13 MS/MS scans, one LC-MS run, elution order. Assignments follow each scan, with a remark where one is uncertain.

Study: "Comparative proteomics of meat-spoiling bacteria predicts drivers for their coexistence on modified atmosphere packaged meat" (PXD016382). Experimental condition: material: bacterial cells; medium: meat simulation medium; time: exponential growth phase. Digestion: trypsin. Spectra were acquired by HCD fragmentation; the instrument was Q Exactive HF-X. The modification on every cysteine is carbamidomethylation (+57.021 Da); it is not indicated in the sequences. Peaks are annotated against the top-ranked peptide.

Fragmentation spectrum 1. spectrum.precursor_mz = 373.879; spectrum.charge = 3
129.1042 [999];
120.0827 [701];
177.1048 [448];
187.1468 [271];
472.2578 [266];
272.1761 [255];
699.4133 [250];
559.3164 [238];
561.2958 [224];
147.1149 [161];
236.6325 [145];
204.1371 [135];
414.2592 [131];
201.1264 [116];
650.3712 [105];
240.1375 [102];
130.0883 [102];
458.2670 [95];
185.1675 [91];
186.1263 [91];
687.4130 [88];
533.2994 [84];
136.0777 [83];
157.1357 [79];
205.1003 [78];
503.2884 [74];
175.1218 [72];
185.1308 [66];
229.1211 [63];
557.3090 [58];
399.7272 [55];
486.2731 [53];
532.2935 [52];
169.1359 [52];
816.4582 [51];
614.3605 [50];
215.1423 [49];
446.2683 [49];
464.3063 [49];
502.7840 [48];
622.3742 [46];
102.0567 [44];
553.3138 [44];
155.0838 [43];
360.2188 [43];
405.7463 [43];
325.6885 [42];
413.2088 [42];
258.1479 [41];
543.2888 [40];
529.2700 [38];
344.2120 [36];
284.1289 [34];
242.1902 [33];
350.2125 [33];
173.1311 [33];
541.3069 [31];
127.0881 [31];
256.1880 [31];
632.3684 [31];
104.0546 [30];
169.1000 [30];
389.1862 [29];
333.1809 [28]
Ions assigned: 129.1042 y1-18; 120.0827 F immonium; 177.1048 a2; 559.3164 y5; 147.1149 y1; 130.0883 y1-17; 458.2670 y8^2+; 687.4130 y6; 205.1003 b2; 399.7272 y7-18^2+; 816.4582 y7; 102.0567 E immonium; 413.2088 int. PSVE; 258.1479 y2-18; 344.2120 y6^2+; 541.3069 y5-18
Best match: GFVEKPSVEK
Assignment confidence: 99%
Explained intensity: 45%
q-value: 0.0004
Source protein: UTP--glucose-1-phosphate uridylyltransferase (galU, A0A1D2LPG8)
Residues: 186-195

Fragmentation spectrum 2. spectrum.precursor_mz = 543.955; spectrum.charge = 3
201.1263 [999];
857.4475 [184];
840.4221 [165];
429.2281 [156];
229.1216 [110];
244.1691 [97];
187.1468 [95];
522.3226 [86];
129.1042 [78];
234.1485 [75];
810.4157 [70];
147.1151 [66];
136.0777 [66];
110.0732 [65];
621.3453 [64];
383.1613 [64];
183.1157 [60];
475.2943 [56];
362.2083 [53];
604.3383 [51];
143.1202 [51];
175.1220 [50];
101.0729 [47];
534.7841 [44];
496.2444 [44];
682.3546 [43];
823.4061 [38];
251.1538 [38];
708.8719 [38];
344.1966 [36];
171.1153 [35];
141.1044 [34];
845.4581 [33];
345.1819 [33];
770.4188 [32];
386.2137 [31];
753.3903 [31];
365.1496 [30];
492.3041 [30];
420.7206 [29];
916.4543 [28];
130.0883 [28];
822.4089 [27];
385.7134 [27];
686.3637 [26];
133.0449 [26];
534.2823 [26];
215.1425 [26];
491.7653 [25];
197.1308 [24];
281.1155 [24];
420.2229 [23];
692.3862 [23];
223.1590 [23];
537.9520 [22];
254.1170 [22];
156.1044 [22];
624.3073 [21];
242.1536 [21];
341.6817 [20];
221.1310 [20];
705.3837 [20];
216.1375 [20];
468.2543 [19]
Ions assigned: 522.3226 y4; 810.4157 y7; 110.0732 H immonium; 621.3453 b6; 175.1220 y1; 101.0729 Q immonium; 682.3546 y5; 251.1538 b2; 753.3903 y6; 492.3041 b5; 133.0449 C(cam) immonium; 692.3862 b7; 223.1590 a2; 537.9520 precursor-18^3+; 341.6817 y5^2+
Best match: HLAGLEAQGACPIHR
Assignment confidence: 90%
Explained intensity: 16%
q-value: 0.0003
Source protein: Ribonuclease HII (rnhB, A0A1D2LY78)
Residues: 233-247

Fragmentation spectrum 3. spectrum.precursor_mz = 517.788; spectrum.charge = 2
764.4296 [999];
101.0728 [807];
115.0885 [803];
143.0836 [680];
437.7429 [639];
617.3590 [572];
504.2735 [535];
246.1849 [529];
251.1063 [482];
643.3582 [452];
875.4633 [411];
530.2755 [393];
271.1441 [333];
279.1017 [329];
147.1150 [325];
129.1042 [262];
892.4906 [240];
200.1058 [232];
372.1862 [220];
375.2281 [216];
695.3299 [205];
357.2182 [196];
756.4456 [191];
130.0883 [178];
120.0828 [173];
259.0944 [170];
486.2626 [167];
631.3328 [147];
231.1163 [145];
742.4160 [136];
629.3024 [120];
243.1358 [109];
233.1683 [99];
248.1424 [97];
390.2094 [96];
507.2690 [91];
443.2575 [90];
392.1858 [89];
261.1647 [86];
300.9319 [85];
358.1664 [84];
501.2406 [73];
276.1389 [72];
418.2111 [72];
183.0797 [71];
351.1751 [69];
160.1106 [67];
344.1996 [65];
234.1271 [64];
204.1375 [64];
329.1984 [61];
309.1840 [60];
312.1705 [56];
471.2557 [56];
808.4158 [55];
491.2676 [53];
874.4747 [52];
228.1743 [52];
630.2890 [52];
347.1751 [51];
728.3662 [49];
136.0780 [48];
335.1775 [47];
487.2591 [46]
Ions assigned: 764.4296 y6; 101.0728 Q immonium; 115.0885 a2; 143.0836 b2; 437.7429 y7-18^2+; 617.3590 y5; 504.2735 y4; 246.1849 y2; 875.4633 y7-17; 271.1441 b3; 147.1150 y1; 129.1042 y1-18; 892.4906 y7; 200.1058 int. AQ; 375.2281 y3; 357.2182 y3-18; 130.0883 y1-17; 120.0828 F immonium; 259.0944 int. EE; 486.2626 y4-18; 243.1358 int. IE; 233.1683 int. FI-28; 248.1424 int. QF-28; 390.2094 int. FIE; 261.1647 int. FI; 358.1664 int. EEV; 276.1389 int. QF; 418.2111 b4; 309.1840 y5^2+; 874.4747 y7-18; 228.1743 y2-18; 347.1751 int. AQF
Best match: AAQFIEEVK
Assignment confidence: 99%
Explained intensity: 69%
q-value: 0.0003
Source protein: Triosephosphate isomerase (tpiA, A0A1D2K0X9)
Residues: 19-27

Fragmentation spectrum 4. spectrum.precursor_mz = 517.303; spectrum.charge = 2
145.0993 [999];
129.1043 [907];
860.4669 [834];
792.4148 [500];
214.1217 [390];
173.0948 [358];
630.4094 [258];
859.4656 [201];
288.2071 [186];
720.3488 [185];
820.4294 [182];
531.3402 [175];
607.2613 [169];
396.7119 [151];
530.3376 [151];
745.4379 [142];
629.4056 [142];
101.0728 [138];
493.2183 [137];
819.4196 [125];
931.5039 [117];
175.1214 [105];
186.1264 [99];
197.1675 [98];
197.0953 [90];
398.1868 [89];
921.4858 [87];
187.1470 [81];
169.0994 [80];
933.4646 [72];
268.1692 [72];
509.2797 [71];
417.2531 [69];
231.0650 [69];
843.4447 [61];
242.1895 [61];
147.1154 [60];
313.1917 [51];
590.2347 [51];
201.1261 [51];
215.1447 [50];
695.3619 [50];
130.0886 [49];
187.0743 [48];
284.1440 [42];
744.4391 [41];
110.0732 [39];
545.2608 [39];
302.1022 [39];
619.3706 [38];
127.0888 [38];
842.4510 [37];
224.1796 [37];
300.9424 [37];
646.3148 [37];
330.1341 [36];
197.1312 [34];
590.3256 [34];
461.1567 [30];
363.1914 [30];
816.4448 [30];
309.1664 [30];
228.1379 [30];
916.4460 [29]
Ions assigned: 129.1043 y1-18; 792.4148 y6; 396.7119 y6^2+; 509.2797 y4; 242.1895 b2; 147.1154 y1; 695.3619 y5; 130.0886 y1-17; 224.1796 b2-18
Best match: KIPWNFTK
Assignment confidence: 90%
Explained intensity: 22%
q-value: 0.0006
Likely interfering peptide: TANDVLEIR, charge 2, m/z 515.79; its peaks: 173.0948 b2; 175.1214 y1; 288.2071 y2; 417.2531 y3; 530.3376 y4; 629.4056 y5; 744.4391 y6

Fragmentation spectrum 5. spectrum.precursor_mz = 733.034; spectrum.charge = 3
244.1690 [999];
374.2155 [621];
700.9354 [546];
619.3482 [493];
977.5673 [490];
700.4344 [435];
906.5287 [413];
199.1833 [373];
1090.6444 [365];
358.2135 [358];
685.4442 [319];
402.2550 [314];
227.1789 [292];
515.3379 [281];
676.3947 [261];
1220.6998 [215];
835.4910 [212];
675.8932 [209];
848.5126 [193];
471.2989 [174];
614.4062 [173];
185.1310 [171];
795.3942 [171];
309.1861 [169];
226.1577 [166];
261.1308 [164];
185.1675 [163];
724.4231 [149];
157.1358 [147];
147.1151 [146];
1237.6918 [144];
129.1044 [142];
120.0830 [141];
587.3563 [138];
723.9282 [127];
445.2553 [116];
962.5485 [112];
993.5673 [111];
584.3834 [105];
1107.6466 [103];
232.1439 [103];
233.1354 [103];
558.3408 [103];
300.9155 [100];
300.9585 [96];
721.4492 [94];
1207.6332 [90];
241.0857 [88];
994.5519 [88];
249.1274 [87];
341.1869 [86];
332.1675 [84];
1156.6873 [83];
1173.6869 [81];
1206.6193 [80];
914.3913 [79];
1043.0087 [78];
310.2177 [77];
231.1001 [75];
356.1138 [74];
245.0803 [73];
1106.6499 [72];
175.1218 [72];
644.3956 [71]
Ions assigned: 185.1310 b2; 795.3942 y14^2+; 157.1358 a2; 147.1151 y1; 120.0830 F immonium; 914.3913 y8
Best match: IAEFFPTHQLVAEEDDAHK
Assignment confidence: 60%

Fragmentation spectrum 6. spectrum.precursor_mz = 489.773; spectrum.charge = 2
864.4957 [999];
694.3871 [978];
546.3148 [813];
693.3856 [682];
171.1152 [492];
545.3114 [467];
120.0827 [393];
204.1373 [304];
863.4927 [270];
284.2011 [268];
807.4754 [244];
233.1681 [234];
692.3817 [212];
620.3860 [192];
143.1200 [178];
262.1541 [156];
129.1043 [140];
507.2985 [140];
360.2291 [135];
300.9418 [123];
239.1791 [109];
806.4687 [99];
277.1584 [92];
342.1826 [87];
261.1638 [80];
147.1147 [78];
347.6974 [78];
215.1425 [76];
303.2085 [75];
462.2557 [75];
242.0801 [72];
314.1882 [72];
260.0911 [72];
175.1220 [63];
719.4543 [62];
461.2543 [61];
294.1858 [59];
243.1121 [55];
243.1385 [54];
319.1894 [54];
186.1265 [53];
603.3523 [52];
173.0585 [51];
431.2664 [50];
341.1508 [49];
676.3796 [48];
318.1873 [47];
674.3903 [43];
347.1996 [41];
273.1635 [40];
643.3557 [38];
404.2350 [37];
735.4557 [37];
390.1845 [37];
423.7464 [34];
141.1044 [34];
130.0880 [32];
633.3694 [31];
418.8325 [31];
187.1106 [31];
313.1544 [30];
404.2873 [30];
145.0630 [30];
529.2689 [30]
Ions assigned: 120.0827 F immonium; 620.3860 y6; 129.1043 y1-18; 507.2985 y5; 360.2291 y7^2+; 277.1584 y2-17; 147.1147 y1; 242.0801 b3-18; 260.0911 b3; 719.4543 y7; 294.1858 y2; 603.3523 y6-17; 173.0585 b2; 341.1508 b4-18; 423.7464 y9-17^2+; 130.0880 y1-17; 145.0630 a2; 529.2689 b6
Best match: DGSVIGGVFK
Assignment confidence: 99%
Explained intensity: 17%
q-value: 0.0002

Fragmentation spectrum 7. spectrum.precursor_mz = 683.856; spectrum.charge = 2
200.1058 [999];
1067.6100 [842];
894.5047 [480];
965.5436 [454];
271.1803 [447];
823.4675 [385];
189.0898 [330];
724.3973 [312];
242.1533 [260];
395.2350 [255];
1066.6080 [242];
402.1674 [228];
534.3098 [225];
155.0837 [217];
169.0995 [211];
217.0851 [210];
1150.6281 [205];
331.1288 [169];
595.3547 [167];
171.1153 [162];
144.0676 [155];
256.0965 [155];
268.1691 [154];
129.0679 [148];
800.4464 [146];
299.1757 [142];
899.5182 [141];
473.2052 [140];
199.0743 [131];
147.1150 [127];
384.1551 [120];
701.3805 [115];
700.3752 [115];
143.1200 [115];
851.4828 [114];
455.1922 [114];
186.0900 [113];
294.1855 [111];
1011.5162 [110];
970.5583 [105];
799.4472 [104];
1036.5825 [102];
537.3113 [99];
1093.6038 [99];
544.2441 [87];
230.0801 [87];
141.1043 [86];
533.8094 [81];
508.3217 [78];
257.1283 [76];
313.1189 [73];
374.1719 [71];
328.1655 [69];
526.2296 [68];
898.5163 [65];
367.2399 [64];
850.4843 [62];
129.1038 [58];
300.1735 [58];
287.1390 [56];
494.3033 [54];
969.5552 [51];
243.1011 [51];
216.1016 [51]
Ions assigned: 200.1058 int. GAA; 894.5047 y8; 965.5436 y9; 823.4675 y7; 189.0898 a2; 724.3973 y6; 242.1533 int. AAV; 395.2350 y3; 402.1674 b5; 217.0851 b2; 1150.6281 y12; 331.1288 b4; 595.3547 y5; 171.1153 int. AV; 256.0965 b3-18; 129.0679 int. GA; 473.2052 b6; 199.0743 b2-18; 147.1150 y1; 384.1551 b5-18; 143.1200 int. AV-28; 455.1922 b6-18; 186.0900 int. GGA; 294.1855 y2; 1036.5825 y10; 1093.6038 y11; 544.2441 b7; 508.3217 y4; 257.1283 int. GGAA; 313.1189 b4-18; 374.1719 a5; 526.2296 b7-18; 129.1038 y1-18; 287.1390 int. TGGA; 216.1016 int. TGG
Best match: DTGGAAAVESLTFK
Assignment confidence: 99%
Explained intensity: 60%
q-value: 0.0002
Source protein: peptidylprolyl isomerase (BTBSAS_90081, A0A1D2KYS8)
Residues: 53-66

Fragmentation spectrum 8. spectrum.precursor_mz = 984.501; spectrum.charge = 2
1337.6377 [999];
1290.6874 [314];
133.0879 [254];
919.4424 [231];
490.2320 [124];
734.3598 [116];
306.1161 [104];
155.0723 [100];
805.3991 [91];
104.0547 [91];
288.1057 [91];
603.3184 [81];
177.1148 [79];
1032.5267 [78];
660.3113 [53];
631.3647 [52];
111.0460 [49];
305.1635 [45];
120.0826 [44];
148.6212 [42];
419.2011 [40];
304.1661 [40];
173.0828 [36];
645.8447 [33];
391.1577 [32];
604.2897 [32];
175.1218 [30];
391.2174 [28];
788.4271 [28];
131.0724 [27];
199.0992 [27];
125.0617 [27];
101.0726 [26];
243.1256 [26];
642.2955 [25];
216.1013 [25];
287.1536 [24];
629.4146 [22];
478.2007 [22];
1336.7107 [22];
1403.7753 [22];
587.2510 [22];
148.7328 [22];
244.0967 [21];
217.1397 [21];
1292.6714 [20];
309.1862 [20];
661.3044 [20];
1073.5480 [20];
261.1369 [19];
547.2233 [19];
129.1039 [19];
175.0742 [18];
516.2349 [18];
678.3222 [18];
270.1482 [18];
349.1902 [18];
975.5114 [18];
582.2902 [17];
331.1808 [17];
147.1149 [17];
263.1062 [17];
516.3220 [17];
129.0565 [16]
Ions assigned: 1290.6874 y12; 660.3113 b6-18; 120.0826 F immonium; 645.8447 y12^2+; 101.0726 Q immonium; 478.2007 b4; 1403.7753 y13; 547.2233 b5-18; 129.1039 y1-18; 678.3222 b6; 147.1149 y1; 263.1062 b2; 516.3220 y5
Best match: FDQSSLPGYQTDLGQIAK
Assignment confidence: 90%
Explained intensity: 15%
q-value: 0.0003
Source protein: Ribonuclease J (rnjB, A0A1D2KR52)
Residues: 168-185

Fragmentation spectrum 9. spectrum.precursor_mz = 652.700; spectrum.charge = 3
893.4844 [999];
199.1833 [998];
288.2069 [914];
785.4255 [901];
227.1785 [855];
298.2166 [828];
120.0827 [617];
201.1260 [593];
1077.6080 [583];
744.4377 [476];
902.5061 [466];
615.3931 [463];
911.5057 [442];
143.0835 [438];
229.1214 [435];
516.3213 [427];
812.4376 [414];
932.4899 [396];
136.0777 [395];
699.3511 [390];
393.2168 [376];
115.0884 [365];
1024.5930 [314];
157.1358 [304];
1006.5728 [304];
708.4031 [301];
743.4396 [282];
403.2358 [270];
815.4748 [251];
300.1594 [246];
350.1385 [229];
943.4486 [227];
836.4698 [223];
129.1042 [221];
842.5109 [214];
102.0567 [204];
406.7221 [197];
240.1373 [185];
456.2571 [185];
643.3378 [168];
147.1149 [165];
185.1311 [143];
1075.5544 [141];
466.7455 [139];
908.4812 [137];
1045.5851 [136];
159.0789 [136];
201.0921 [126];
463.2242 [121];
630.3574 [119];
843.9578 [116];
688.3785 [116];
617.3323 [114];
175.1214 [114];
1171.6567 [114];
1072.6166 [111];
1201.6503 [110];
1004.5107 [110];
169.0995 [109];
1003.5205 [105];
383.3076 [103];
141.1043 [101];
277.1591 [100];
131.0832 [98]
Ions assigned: 785.4255 y8; 120.0827 F immonium; 911.5057 b8; 812.4376 b7; 932.4899 y9; 699.3511 b6; 393.2168 y8^2+; 1024.5930 b9; 1006.5728 b9-18; 129.1042 y1-18; 102.0567 E immonium; 406.7221 b7^2+; 240.1373 int. PAA; 456.2571 b8^2+; 147.1149 y1; 1045.5851 y10; 617.3323 y6; 1171.6567 b10
Best match: RSPQTEIVLFPAAVQGDK
Assignment confidence: 90%
Explained intensity: 28%
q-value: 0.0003
Source protein: Exodeoxyribonuclease 7 large subunit (xseA, A0A291KHF5)
Residues: 166-183
Likely interfering peptide: AAEDLEKEGISAEVIDLR, charge 3, m/z 653.35; its peaks: 143.0835 b2; 175.1214 y1; 288.2069 y2; 403.2358 y3; 516.3213 y4; 615.3931 y5; 744.4377 y6; 815.4748 y7; 902.5061 y8; 943.4486 b9; 1072.6166 y10; 1201.6503 y11

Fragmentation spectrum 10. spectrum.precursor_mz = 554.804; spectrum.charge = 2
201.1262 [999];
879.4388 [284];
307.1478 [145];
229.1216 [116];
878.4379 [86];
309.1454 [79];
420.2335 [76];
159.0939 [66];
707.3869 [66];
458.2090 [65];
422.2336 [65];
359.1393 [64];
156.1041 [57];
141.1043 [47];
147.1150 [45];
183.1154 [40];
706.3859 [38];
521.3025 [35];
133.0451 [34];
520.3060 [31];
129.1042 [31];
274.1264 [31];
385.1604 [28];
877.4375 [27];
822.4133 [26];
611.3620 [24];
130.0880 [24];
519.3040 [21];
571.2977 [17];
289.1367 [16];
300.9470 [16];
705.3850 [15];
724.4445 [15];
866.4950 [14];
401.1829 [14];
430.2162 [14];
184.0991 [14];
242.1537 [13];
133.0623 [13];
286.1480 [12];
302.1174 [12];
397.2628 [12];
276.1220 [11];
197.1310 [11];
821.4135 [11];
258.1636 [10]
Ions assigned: 147.1150 y1; 133.0451 C(cam) immonium; 129.1042 y1-18; 385.1604 b3; 611.3620 y5; 130.0880 y1-17; 724.4445 y6; 397.2628 y3; 197.1310 a2
Best match: (-17.03)-QLCLDVHLK
Assignment confidence: 90%
Explained intensity: 8%
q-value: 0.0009
Likely interfering peptide: DIGDWVICK, charge 2, m/z 553.28; its peaks: 229.1216 b2; 307.1478 y2; 420.2335 y3; 519.3040 y4; 705.3850 y5; 877.4375 y7

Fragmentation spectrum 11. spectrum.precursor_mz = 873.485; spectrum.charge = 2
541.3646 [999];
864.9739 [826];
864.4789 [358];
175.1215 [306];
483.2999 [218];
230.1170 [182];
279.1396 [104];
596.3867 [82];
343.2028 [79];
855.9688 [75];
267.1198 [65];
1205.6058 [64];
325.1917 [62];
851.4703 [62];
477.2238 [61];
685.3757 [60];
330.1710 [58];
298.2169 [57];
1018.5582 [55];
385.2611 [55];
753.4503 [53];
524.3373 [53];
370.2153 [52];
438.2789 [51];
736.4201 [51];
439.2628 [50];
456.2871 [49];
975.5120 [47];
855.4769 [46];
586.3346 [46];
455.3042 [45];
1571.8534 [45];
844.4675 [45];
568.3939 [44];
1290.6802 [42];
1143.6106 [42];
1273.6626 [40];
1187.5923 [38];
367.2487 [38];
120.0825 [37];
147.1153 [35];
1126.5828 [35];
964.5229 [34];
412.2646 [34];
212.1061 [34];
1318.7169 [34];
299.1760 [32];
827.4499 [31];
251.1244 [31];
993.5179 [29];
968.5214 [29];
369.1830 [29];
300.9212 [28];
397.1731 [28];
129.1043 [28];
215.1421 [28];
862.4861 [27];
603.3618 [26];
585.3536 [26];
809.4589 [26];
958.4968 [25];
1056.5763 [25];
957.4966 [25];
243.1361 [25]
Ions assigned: 541.3646 y4; 864.9739 precursor-17^2+; 864.4789 precursor-18^2+; 175.1215 y1; 230.1170 b2; 343.2028 b3; 1205.6058 b11; 325.1917 b3-18; 753.4503 y6; 524.3373 y4-17; 438.2789 b4-18; 736.4201 y6-17; 439.2628 b4-17; 456.2871 b4; 975.5120 b9-18; 586.3346 b5-17; 1571.8534 b14; 844.4675 b8-18; 1290.6802 y11; 1143.6106 y10; 1273.6626 y11-17; 1187.5923 b11-18; 367.2487 int. PIR; 120.0825 F immonium; 1126.5828 y10-17; 212.1061 b2-18; 993.5179 b9; 968.5214 y8-17; 215.1421 int. TL; 862.4861 b8; 603.3618 b5; 585.3536 b5-18; 809.4589 y14^2+; 1056.5763 y9
Best match: QTLLFSATMPDPIRR
Assignment confidence: 99%
Explained intensity: 71%
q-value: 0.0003
Source protein: DEAD-box ATP-dependent RNA helicase CshA (cshA, A0A2X0QDV6)
Residues: 177-191

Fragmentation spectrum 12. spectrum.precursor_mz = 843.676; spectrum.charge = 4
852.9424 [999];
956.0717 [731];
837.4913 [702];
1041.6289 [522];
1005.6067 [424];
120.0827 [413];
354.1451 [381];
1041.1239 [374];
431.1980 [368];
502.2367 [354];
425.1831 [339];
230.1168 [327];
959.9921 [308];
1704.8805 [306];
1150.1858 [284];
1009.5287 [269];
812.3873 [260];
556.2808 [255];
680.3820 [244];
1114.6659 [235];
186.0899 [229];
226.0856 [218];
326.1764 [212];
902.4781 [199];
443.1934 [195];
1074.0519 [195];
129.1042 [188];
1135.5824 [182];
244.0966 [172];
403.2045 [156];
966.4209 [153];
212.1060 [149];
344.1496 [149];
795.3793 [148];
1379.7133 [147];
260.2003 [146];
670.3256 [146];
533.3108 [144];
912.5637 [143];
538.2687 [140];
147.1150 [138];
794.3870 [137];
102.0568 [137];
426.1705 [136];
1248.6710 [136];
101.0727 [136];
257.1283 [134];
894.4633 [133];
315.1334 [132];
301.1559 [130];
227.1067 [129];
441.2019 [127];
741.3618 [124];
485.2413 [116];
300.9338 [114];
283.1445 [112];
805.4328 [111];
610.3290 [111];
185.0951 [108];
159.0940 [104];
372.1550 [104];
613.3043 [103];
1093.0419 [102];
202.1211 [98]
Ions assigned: 852.9424 y14^2+; 354.1451 b3-18; 502.2367 int. MIEQ; 425.1831 b4-18; 959.9921 y16^2+; 1704.8805 y14; 1009.5287 y17^2+; 556.2808 b5; 226.0856 b2-18; 326.1764 int. VPE; 902.4781 y15^2+; 443.1934 b4; 1074.0519 y18^2+; 129.1042 y1-18; 1135.5824 y9; 244.0966 b2; 344.1496 int. EVD; 795.3793 b8-17; 1379.7133 y11; 538.2687 b5-18; 147.1150 y1; 794.3870 b8-18; 102.0568 a1; 426.1705 b4-17; 1248.6710 y10; 101.0727 Q immonium; 257.1283 int. GQA; 315.1334 int. ENA; 441.2019 int. DVPE; 741.3618 b7; 372.1550 b3; 613.3043 b6
Best match: ENQALGQAVENAEVDVPEVMIEQETEMLKK
Assignment confidence: 98%
Explained intensity: 48%
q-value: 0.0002
Source protein: Trigger factor (tig, A0A1D2L5E3)
Residues: 288-317

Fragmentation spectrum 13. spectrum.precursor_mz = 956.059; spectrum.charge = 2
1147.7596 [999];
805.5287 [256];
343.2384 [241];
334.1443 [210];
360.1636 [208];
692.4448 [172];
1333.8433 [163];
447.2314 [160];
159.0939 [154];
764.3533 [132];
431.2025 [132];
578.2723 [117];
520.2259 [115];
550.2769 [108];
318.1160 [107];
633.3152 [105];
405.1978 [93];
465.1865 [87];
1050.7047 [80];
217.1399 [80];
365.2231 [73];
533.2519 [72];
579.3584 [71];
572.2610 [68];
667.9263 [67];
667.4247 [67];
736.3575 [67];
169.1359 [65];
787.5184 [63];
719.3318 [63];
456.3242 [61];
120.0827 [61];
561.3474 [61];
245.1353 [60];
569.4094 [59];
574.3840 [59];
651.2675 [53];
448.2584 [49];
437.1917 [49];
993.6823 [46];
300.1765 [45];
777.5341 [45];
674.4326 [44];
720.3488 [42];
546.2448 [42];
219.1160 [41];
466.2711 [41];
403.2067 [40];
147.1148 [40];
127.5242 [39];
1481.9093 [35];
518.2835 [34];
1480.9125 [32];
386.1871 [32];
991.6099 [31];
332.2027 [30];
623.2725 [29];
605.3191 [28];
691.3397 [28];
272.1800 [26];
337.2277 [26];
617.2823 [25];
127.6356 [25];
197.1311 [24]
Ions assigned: 1147.7596 y11; 343.2384 y3; 334.1443 int. DAF; 360.1636 b3; 1333.8433 y12; 159.0939 W immonium; 764.3533 b6; 431.2025 b4; 578.2723 b5; 520.2259 int. DAFW; 550.2769 a5; 318.1160 int. MDA; 405.1978 int. AFW; 465.1865 int. MDAF; 1050.7047 y10; 217.1399 a2; 365.2231 int. PGPL; 579.3584 int. PGPLTI; 667.9263 y12^2+ iso1; 667.4247 y12^2+; 736.3575 a6; 169.1359 int. PV-28; 456.3242 y4; 120.0827 F immonium; 245.1353 b2; 569.4094 y5; 574.3840 y11^2+; 993.6823 y9; 219.1160 int. AF; 466.2711 int. PGPLT; 403.2067 a4; 147.1148 y1; 1481.9093 y13 iso1; 1480.9125 y13; 197.1311 int. PV
Best match: LMDAFWPGPLTILLPVK
Assignment confidence: 99%
Explained intensity: 70%
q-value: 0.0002